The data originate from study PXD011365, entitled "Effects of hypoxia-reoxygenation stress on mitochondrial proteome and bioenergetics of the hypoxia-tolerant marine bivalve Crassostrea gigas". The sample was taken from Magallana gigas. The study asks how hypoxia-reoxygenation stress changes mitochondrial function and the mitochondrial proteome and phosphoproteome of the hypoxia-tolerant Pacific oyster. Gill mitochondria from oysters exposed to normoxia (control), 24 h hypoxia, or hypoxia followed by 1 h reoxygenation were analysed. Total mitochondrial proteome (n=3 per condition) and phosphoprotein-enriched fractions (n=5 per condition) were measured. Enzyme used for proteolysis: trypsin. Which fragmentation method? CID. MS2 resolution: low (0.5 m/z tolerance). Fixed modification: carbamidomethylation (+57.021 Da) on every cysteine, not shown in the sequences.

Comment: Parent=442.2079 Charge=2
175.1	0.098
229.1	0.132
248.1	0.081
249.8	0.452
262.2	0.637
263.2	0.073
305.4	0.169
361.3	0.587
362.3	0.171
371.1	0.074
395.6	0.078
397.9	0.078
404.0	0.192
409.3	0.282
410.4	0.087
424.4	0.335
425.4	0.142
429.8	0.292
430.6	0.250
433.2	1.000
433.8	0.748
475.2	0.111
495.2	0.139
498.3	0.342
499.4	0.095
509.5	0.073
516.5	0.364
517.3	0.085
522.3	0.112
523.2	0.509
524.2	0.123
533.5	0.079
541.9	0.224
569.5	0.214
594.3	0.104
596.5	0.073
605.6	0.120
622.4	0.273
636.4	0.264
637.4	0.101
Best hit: CSNLFSR - 0.95
Matched intensity: 34%
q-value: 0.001
Protein's organism: Magallana gigas
Measured neutral mass: 882.401 Da
Order taken from the database: C1-S2
Marked peaks: 433.2 -> p-H2O++, 262.2 -> y2, 409.3 -> y3, 622.4 -> b5, 636.4 -> y5, 522.3 -> y4, 475.2 -> b4, 594.3 -> a5, 637.4 -> y5 iso1, 175.1 -> y1, 410.4 -> y3 iso1, 248.1 -> b2